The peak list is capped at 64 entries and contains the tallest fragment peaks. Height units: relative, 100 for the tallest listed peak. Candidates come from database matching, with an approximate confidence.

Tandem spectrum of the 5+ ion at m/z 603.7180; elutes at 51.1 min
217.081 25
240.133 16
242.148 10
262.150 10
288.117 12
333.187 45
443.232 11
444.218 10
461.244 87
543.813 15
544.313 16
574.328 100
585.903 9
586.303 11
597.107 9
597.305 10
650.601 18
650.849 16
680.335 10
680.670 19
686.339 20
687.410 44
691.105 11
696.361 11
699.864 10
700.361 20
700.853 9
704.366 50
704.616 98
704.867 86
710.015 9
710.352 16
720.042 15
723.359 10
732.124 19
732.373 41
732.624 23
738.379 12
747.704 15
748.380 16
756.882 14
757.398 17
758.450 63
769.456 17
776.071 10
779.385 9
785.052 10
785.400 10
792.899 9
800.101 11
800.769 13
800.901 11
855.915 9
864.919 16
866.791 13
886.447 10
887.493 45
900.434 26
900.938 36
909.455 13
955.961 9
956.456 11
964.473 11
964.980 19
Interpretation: AQSEAEKLAKERQEAEEAKEALLQASR at M+1, probability 0.85
Chemical formula: C125H213N39O47
Theoretical neutral mass: 3012.5476 Da
Matched intensity: 41%
Backbone bonds with an ion: 11 of 26
Residues the ladder does not order: A1-E4, A5-E6, L8-E17, A18-K19, S26-R27
Ion assignments: 262.150 is y(2); 333.187 is y(3); 461.244 is y(4); 574.328 is y(5); 687.410 is y(6); 758.450 is y(7); 887.493 is y(8); 543.813 is y(10)++; 757.398 is y(20)+++; 800.101 is y(21)+++; 866.791 is y(23)+++; 964.473 is b(17)++; 443.232 is y(4)-H2O; 444.218 is y(4)-NH3; 699.864 is y(13)-NH3++; 955.961 is b(17)-NH3++; 288.117 is SEA internal; 544.313 is y(10)++ M+1; 700.361 is y(13)-NH3++ M+1; 956.456 is b(17)-NH3++ M+1; 964.980 is b(17)++ M+1

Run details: Species: Homo sapiens. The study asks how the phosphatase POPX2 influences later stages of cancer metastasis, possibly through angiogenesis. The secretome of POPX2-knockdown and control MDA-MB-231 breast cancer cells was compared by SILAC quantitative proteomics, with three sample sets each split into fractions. The protease used was trypsin. Acquired with HCD fragmentation.